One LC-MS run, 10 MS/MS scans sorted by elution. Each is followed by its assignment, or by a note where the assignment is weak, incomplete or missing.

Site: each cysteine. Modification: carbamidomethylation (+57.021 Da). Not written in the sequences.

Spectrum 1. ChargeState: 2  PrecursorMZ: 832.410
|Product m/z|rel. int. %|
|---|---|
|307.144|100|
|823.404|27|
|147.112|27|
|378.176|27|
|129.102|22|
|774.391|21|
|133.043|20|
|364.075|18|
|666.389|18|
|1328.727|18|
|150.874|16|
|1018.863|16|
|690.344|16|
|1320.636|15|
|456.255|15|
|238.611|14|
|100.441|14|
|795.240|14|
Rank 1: DARLPLSTTSNEACK via the M+1 peak
Certainty: 99%
Backbone bonds with an ion: 7 of 14
Source protein: Tetratricopeptide repeat protein 38 (TTC38, Q5R3I4)
Marked peaks: 129.102: y1-H2O, 133.043: C(cam) immonium, 147.112: y1, 307.144: y2, 378.176: y3, 456.255: b4, 666.389: b6, 774.391: y14++, 1320.636: y12

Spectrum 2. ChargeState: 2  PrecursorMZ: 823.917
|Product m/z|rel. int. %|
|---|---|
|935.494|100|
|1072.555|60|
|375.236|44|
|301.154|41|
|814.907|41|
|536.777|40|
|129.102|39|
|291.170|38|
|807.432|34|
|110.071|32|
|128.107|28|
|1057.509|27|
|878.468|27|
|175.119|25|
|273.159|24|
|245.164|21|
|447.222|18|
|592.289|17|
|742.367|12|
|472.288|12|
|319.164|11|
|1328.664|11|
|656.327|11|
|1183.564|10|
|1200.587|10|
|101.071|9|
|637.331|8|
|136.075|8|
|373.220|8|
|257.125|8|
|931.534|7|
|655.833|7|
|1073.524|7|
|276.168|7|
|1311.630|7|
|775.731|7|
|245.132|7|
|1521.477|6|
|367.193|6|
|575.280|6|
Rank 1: [Acetyl]-LYQQHGAGLFDVTR
Certainty: 85%
Backbone bonds with an ion: 10 of 13
Source protein: Tripeptidyl-peptidase 1 (TPP1, O14773)
Marked peaks: 101.071: Q immonium, 110.071: H immonium, 128.107: a1, 136.075: Y immonium, 175.119: y1, 257.125: int(QQ), 276.168: y2, 291.170: a2, 301.154: b2-H2O, 319.164: b2, 375.236: y3, 447.222: b3, 536.777: y10++, 575.280: b4, 592.289: y11-NH3++, 637.331: y5, 655.833: y12-H2O++, 656.327: y12-NH3++, 807.432: y7, 814.907: p-H2O++, 878.468: y8, 935.494: y9, 1072.555: y10, 1183.564: y11-NH3, 1311.630: y12-NH3, 1328.664: y12

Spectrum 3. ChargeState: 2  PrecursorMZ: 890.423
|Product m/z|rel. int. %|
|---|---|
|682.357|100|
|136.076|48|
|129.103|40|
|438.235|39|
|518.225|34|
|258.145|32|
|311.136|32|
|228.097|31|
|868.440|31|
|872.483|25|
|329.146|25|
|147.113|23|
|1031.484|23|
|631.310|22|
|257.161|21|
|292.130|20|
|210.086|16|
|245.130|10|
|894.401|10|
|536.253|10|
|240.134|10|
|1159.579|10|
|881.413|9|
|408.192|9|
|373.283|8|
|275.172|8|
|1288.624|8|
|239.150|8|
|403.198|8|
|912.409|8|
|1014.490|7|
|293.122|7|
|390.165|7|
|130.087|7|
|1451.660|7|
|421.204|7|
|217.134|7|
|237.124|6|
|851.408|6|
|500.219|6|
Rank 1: [Acetyl]-ANTYEKYWPFYQK
Certainty: 90%
Backbone bonds with an ion: 10 of 12
Source protein: Glycine amidinotransferase, mitochondrial (GATM, P50440)
Marked peaks: 129.103: y1-H2O, 130.087: y1-NH3, 136.076: Y immonium, 147.113: y1, 210.086: b2-H2O, 217.134: int(PF-CO), 228.097: b2, 245.130: int(PF), 257.161: y2-H2O, 258.145: y2-NH3, 275.172: y2, 292.130: int(YQ), 311.136: b3-H2O, 329.146: b3, 408.192: int(PFY), 421.204: y3-NH3, 438.235: y3, 536.253: int(PFYQ), 682.357: y5, 851.408: y6-NH3, 868.440: y6, 881.413: p-H2O++, 894.401: b7-H2O, 912.409: b7, 1014.490: y7-NH3, 1031.484: y7, 1159.579: y8, 1288.624: y9

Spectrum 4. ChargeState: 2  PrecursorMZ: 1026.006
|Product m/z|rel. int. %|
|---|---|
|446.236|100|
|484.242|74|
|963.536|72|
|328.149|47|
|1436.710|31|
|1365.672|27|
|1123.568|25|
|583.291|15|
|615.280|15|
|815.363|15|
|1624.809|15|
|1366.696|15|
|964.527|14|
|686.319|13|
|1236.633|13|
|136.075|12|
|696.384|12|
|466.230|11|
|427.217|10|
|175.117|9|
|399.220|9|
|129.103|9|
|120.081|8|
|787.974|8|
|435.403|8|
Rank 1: [Acetyl]-LGDVGMAELCPGLLHPSSR
Certainty: 90%
Backbone bonds with an ion: 12 of 18
Source protein: Ribonuclease inhibitor (RNH1, P13489)
Marked peaks: 175.117: y1, 328.149: b3, 399.220: a4, 427.217: b4, 446.236: y4, 466.230: b5-H2O, 484.242: b5, 583.291: y5, 615.280: b6, 686.319: b7, 696.384: y6, 815.363: b8, 963.536: y9, 1123.568: y10, 1236.633: y11, 1365.672: y12, 1436.710: y13, 1624.809: y15

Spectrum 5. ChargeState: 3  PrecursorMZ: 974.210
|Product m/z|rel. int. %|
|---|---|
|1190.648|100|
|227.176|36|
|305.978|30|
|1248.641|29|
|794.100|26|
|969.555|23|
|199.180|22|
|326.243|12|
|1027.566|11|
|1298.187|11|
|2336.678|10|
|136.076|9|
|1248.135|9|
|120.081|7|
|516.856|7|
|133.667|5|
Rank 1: LLVVDPETDEQLQKLGVQVREELLR via the M+1 peak
Certainty: 55%
Marked peaks: 199.180: a2, 227.176: b2, 326.243: b3, 969.555: y16++, 1190.648: y20++, 1248.135: y21++, 1248.641: y21++ M+1

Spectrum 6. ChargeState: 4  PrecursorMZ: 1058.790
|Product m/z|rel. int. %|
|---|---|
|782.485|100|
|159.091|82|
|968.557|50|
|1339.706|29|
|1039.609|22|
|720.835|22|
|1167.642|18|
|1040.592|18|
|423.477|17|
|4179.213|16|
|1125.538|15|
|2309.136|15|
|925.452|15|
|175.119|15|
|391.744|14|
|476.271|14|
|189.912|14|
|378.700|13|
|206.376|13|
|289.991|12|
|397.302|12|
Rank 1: GDARPAEIDSLWEISKQIEGHTICALGDGAAWPVQGLIR via the M+2 peak
Certainty: 55%
Close rivals: GDARPAEIDSLWEISKQ[Deamidated]IEGHTICALGDGAAWPVQGLIR via the M+1 peak, 5%
Deamidation and a 13C precursor both add about 1 Da.
Marked peaks for the leading candidate: 159.091: W immonium, 175.119: y1, 391.744: y7++, 476.271: y8-NH3++, 720.835: b13++, 782.485: y7, 925.452: b9, 968.557: y8, 1039.609: y9, 1125.538: b11, 1167.642: y11, 1339.706: y13

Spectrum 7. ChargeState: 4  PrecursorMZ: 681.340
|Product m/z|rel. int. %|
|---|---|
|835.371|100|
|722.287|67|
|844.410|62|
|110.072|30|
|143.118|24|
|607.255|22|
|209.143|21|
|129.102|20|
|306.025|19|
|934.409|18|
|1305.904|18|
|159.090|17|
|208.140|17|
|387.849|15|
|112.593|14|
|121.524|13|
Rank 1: GKMDMEEIIQRIENVVLDANCSR via the M+2 peak
Certainty: 60%
Marked peaks: 607.255: y5, 722.287: y6, 835.371: y7, 844.410: b14++

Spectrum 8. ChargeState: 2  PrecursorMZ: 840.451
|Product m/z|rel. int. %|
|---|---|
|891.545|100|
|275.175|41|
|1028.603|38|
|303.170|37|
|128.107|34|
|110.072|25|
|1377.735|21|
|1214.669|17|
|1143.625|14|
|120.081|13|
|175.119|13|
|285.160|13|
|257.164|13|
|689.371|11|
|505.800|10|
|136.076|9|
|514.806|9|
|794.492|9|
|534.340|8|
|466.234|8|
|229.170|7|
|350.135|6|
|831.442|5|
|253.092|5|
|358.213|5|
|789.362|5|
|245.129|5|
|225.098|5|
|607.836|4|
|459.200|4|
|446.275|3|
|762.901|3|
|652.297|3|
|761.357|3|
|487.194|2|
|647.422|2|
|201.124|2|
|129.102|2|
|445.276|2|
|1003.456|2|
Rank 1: [Acetyl]-LFYADHPFIFLVR
Certainty: 85%
Backbone bonds with an ion: 10 of 12
Source protein: Serpin H1 (SERPINH1, P50454)
Marked peaks: 110.072: H immonium, 120.081: F immonium, 128.107: a1, 136.076: Y immonium, 175.119: y1, 225.098: int(DH-CO), 245.129: int(PF), 253.092: int(DH), 257.164: y2-NH3, 275.175: a2, 285.160: b2-H2O, 303.170: b2, 350.135: int(YAD), 358.213: int(PFI), 446.275: y7++, 466.234: b3, 487.194: int(YADH), 514.806: y8++, 534.340: y4, 607.836: y10++, 647.422: y5, 652.297: b5, 689.371: y11++, 761.357: a6, 762.901: y12++, 789.362: b6, 794.492: y6, 831.442: p-H2O++, 891.545: y7, 1028.603: y8, 1143.625: y9, 1214.669: y10, 1377.735: y11

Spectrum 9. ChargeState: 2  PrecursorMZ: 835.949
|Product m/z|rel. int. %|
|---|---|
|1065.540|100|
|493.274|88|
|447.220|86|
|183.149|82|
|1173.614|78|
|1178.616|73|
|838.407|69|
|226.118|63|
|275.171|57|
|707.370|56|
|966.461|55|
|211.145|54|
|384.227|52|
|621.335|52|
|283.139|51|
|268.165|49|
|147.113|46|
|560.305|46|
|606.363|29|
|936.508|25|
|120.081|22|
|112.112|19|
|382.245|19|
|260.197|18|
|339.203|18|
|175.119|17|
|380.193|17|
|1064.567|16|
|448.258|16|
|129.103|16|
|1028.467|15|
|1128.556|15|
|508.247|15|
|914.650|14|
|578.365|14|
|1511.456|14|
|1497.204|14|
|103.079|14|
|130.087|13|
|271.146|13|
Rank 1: [Delta:H(2)C(2)]-LAGPQLVQMFIGDGAK
Certainty: 90%
Backbone bonds with an ion: 11 of 15
Source protein: 26S proteasome regulatory subunit 6A (PSMC3, P17980)
Marked peaks: 112.112: a1, 120.081: F immonium, 129.103: y1-H2O, 130.087: y1-NH3, 147.113: y1, 183.149: a2, 211.145: b2, 226.118: int(PQ), 268.165: b3, 275.171: y3, 283.139: int(GPQ), 339.203: int(PQL), 447.220: y5, 493.274: b5, 560.305: y6, 578.365: a6, 606.363: b6, 707.370: y7, 838.407: y8, 966.461: y9, 1065.540: y10, 1178.616: y11

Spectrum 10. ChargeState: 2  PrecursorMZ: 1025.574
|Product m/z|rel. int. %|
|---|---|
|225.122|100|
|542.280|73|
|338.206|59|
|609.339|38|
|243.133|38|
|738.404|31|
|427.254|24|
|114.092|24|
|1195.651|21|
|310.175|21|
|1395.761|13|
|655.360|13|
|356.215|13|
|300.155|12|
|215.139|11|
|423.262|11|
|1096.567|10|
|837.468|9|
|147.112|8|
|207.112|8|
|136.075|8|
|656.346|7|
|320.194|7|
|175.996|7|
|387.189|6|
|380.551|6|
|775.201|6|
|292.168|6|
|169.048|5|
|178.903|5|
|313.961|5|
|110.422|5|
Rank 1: [Acetyl]-VTLADITVVCTLLWLYK
Certainty: 90%
Backbone bonds with an ion: 10 of 16
Source protein: Elongation factor 1-gamma (EEF1G, P26641)
Marked peaks: 114.092: a1, 136.075: Y immonium, 147.112: y1, 215.139: a2, 225.122: b2-H2O, 243.133: b2, 300.155: int(LAD), 310.175: y2, 338.206: b3-H2O, 356.215: b3, 423.262: y3, 427.254: b4, 542.280: b5, 609.339: y4, 655.360: b6, 738.404: b7-H2O, 837.468: b8-H2O, 1195.651: y9, 1395.761: y11

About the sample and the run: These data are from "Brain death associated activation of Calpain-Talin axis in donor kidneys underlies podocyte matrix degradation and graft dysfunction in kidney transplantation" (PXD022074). Taxon: Homo sapiens. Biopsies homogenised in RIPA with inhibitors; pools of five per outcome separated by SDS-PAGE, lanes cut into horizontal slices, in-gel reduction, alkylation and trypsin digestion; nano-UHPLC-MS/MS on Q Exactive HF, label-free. Conditions of this sample: run type: fraction series; material: kidney cortex biopsy, pooled; fraction: gel slice 14. For digestion, trypsin was used. Measured on Q Exactive HF.